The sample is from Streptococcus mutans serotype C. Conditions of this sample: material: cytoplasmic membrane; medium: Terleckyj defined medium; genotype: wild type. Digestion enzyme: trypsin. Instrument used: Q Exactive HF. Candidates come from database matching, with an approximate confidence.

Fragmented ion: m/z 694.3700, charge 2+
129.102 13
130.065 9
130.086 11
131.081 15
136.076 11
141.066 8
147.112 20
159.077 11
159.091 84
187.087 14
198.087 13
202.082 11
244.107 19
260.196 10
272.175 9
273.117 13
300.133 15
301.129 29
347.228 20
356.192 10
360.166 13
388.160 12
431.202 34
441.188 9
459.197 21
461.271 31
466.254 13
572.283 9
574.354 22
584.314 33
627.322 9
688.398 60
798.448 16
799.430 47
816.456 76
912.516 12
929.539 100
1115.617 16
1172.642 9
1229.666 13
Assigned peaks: 147.112 (y1) | 260.196 (y2) | 347.228 (y3) | 461.271 (y4) | 574.354 (y5) | 688.398 (y6) | 816.456 (y7) | 929.539 (y8) | 1115.617 (y9) | 1172.642 (y10) | 1229.666 (y11) | 159.077 (b2) | 273.117 (b4) | 459.197 (b5) | 572.283 (b6) | 129.102 (y1-18) | 130.086 (y1-17) | 798.448 (y7-18) | 799.430 (y7-17) | 912.516 (y8-17) | 141.066 (b2-18) | 198.087 (b3-18) | 441.188 (b5-18) | 131.081 (a2) | 431.202 (a5) | 202.082 (internal NS) | 244.107 (internal GW) | 301.129 (internal GGW) | 356.192 (internal LQN) | 388.160 (internal SGGW) | 159.091 (imm. W)
First choice: ASGGWLQNLNSLK
Posterior probability: 99%
Modifications: none
Theoretical neutral mass: 1386.7256 Da
Matched intensity: 86%
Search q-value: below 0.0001
Protein's organism: Streptococcus mutans
Neutral mass: 1386.725 Da
Order taken from the database: A1-S2